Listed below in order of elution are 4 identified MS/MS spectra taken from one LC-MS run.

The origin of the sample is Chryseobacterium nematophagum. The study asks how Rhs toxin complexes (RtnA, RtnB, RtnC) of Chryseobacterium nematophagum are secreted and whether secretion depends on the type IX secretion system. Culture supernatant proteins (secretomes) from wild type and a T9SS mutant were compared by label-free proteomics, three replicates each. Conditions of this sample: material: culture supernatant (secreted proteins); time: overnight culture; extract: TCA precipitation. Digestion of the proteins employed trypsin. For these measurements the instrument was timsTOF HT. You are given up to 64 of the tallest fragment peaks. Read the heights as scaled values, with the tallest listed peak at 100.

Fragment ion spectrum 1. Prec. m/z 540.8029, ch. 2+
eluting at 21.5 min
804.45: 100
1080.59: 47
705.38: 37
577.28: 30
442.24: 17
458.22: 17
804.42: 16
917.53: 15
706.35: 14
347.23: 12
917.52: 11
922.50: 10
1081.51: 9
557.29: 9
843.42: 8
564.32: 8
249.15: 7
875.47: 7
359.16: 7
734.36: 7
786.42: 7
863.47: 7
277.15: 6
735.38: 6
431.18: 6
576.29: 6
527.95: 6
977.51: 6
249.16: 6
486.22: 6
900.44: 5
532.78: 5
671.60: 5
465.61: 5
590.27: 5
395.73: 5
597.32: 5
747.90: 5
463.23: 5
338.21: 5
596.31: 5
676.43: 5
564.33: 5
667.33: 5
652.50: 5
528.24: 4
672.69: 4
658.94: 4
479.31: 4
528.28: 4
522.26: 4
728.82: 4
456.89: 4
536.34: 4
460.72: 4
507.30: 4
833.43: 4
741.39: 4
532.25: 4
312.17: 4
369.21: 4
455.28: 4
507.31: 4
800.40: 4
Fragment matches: {"y3": 347.23, "y5": 577.28, "y6": 705.38, "y7": 804.45, "y8": 917.53, "b2": 277.15, "b6": 734.36, "b7": 833.43, "y7-H2O": 786.42, "a2": 249.16, "int(KDD)": 359.16, "int(VKDD)": 458.22}
Possible peptides:
1) YIVKDDVTK	99%
Elemental formula: C49H81N11O16

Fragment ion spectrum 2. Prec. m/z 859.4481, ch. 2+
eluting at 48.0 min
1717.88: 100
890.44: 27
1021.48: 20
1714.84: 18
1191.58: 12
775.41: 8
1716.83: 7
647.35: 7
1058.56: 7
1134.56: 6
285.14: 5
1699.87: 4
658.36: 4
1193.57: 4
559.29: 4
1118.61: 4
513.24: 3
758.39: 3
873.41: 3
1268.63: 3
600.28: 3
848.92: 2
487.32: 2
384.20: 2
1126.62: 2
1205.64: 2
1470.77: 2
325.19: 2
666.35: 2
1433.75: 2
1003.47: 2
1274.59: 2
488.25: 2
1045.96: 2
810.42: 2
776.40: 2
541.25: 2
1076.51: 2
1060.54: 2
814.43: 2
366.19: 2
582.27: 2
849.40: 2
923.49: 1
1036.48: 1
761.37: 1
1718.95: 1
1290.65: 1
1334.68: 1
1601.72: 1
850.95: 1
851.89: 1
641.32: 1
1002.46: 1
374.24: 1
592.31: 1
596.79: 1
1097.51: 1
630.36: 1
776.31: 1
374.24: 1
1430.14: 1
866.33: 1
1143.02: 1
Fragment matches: {"y6": 666.35, "y10": 1118.61, "y11": 1205.64, "y12": 1334.68, "y13": 1433.75, "b2": 285.14, "b3": 384.20, "b4": 513.24, "b5": 600.28, "b7": 810.42, "b8": 923.49, "b3-H2O": 366.19, "b5-H2O": 582.27, "b11-H2O": 1268.63, "precursor": 1717.88}
Possible peptides:
1) HFVESPLLESFEVGK	90%
Elemental formula: C80H120N18O24
Probable co-eluting peptide: NPIYAVPNVGVMSGIGK (2+), giving b3 325.19, y4 374.24, b4 488.25, b5 559.29, y6 592.31, b6 658.36, y11 1058.56

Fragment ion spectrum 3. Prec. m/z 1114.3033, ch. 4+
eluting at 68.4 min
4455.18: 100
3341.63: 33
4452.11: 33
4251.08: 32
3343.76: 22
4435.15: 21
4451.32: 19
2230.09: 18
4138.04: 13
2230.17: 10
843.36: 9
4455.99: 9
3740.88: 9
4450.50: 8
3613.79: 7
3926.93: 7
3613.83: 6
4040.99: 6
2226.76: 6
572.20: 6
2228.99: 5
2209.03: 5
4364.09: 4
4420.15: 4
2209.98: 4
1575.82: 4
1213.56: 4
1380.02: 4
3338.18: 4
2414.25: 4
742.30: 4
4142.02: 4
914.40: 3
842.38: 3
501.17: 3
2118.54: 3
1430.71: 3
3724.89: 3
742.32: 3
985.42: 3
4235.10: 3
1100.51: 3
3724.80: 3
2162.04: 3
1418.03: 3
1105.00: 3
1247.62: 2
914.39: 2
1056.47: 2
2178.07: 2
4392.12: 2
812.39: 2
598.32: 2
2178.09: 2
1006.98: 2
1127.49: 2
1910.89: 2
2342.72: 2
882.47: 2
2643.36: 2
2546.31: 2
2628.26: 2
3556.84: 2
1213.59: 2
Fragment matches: {"y7": 812.39, "y11": 1213.56, "y23": 2643.36, "y33": 3740.88, "y33+++": 1247.62, "y34": 3926.93, "y35": 4040.99, "y36": 4138.04, "y36+++": 1380.02, "y37+++": 1418.03, "b7": 842.38, "b17": 1910.89, "y37-NH3": 4235.10}
Possible peptides:
1) TTNPNWQGQGLHSENFVMFNLTEKLQIIGGTWYGGEMKK	90%
Elemental formula: C200H301N53O59S2

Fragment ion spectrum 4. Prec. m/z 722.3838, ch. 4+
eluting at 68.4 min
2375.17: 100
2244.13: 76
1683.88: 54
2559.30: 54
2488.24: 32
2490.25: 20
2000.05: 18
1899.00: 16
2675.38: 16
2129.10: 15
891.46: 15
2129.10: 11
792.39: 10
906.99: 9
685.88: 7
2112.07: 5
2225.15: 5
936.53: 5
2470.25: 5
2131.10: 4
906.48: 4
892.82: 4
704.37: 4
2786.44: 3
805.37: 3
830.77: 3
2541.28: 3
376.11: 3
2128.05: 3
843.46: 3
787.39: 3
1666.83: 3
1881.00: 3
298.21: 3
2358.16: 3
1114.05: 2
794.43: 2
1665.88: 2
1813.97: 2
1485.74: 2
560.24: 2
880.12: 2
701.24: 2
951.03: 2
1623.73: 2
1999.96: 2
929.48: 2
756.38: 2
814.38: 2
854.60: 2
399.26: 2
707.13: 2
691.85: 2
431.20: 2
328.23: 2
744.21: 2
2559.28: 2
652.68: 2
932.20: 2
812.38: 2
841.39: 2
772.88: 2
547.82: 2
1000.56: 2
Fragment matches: {"y8": 936.53, "y11++": 685.88, "y14": 1683.88, "y15++": 906.48, "y16": 1899.00, "y17": 2000.05, "y18": 2129.10, "y19": 2244.13, "y20": 2375.17, "y20+++": 792.39, "y21": 2488.24, "y22": 2559.28, "y23+++": 891.46, "b3": 328.23, "b4": 399.26, "y14-H2O": 1665.88, "y16-H2O": 1881.00, "y18-NH3": 2112.07, "y19-NH3++": 1114.05, "y20-NH3": 2358.16, "y21-H2O": 2470.25, "y22-H2O": 2541.28, "int(ILA)": 298.21, "int(MDE)": 376.11, "int(ALMD)": 431.20, "y15++ isotope": 906.99}
Possible peptides:
1) TILALMDETSKPTDFMRPGHIFPLR	99%
Elemental formula: C130H208N34O36S2